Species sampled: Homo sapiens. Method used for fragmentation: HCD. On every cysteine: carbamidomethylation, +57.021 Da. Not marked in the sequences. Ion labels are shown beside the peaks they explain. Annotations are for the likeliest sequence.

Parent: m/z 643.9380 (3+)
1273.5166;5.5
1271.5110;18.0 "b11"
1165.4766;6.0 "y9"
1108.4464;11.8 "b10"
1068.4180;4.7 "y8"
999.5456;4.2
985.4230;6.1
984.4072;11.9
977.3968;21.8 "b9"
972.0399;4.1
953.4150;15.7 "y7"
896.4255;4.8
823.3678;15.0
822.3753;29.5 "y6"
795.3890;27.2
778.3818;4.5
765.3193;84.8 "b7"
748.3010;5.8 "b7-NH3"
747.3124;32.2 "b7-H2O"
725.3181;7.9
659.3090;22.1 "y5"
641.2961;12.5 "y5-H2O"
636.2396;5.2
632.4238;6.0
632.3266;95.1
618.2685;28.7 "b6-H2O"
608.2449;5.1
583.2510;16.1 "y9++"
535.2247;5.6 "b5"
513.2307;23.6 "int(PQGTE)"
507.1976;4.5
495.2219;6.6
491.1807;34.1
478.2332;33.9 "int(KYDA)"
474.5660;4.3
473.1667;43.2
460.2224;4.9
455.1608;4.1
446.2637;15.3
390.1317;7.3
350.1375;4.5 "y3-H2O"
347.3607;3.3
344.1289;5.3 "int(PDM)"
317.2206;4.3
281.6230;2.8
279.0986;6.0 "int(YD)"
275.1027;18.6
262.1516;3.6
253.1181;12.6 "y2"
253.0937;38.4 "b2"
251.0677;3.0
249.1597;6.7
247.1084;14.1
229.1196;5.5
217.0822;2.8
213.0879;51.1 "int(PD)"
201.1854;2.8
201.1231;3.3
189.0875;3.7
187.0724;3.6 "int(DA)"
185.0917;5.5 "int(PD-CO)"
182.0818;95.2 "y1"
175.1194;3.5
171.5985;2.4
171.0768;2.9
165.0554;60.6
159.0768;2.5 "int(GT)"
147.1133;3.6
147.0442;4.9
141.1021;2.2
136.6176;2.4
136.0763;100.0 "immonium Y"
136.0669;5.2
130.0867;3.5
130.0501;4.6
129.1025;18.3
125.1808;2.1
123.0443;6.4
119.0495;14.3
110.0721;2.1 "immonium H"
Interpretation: DHPQGTEPDMYKYDAY (near certain)
Chemical formula: C85H116N20O30S
Calculated monoisotopic mass: 1928.7887 Da
Precursor error: +1.8 ppm
Share of listed intensity explained: 57%
Protein: Toll-like receptor 5 (TLR5, O60602)
Protein positions: 681-696
Protein's organism: Homo sapiens
Order not shown by the fragments: D1-H2, P3-G5, T6-E7, K12-D14